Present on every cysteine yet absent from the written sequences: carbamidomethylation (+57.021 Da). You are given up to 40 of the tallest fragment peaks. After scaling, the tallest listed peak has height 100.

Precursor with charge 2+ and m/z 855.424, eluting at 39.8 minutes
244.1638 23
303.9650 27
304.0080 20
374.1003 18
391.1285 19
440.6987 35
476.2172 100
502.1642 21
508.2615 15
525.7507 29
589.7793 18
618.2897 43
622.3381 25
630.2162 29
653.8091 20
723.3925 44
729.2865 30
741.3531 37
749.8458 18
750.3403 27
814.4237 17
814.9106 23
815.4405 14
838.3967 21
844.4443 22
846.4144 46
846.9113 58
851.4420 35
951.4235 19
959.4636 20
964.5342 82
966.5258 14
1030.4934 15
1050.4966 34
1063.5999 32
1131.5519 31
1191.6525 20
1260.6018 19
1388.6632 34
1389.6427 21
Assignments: 622.34 = y6, 723.39 = y7 +T, 851.44 = y8 +Q, 964.53 = y9 +L, 1063.60 = y10 +V, 1191.65 = y11 +Q, 391.13 = b3 +QDM(ox), 374.10 = b3-NH3, 502.16 = b4-NH3, 630.22 = b5-NH3, 729.29 = b6-NH3, 846.41 = precursor-H2O(2+), 846.91 = precursor-NH3(2+)
First choice: QDM(ox)QQVLQTSSSTLK (near certain)
Chemical formula: C69H120N20O28S
Monoisotopic mass: 1708.8302 Da
Cleavages seen: 7 of 14
From protein: Glypican 5 (GPC5, A0AAA9TLA8)
Location: 83-97
Organism: Bos taurus
Neutral mass: 1708.833 Da

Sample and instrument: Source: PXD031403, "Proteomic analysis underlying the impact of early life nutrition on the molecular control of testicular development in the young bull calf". Species sampled: Bos taurus. Sample conditions: material: testes parenchyma. Cleavage enzyme: trypsin. Which instrument and fragmentation? Q Exactive and HCD.